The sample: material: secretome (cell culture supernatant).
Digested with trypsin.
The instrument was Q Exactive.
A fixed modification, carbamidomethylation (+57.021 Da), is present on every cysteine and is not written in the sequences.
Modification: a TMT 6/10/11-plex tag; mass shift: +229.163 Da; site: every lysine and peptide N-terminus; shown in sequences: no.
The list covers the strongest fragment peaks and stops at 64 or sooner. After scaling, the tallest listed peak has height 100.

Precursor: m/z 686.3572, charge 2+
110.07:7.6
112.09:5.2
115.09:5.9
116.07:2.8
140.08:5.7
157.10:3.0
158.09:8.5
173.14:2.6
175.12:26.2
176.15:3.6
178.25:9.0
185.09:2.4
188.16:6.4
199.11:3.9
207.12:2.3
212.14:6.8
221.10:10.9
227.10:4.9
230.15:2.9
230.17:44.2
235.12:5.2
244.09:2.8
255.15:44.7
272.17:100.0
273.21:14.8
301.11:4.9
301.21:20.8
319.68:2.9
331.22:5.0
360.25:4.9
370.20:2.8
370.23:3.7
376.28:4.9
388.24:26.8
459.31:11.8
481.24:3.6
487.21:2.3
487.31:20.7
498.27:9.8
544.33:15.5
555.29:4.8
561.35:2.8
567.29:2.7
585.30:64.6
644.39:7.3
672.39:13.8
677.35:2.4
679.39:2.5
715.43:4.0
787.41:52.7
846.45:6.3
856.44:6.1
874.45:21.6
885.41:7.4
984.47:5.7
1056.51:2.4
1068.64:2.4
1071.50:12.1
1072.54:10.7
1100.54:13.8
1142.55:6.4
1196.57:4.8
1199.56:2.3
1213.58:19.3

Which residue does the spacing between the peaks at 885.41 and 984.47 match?
Observed 99.06, residue mass 99.07, matched to valine (V).

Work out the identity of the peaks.
175.12 (y1); 272.17 (y2); 498.27 (y4); 585.30 (y5); 885.41 (y8); 984.47 (y9); 1071.50 (y10); 301.21 (b1); 388.24 (b2); 487.31 (b3); 544.33 (b4); 672.39 (b5); 787.41 (b6); 874.45 (b7); 1100.54 (b9); 158.09 (y1-NH3); 255.15 (y2-NH3); 481.24 (y4-NH3); 567.29 (y5-H2O); 370.23 (b2-H2O); 856.44 (b7-H2O); 273.21 (a1); 360.25 (a2); 459.31 (a3); 644.39 (a5); 846.45 (a7); 1072.54 (a9); 677.35 (p-H2O 2+); 185.09 (internal SP); 199.11 (internal PE-CO); 227.10 (internal PE); 244.09 (internal QD); 301.11 (internal GQD); 112.09 (immonium R-NH3); 230.17 (cleaved tag)

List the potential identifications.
{"ASVGQDSPEPR": 0.99}

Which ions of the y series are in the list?
y1, y2, y4, y5, y8, y9 and y10.

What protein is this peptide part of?
Plexin domain-containing protein 2 (PLXDC2, Q6UX71), residues 80 to 90.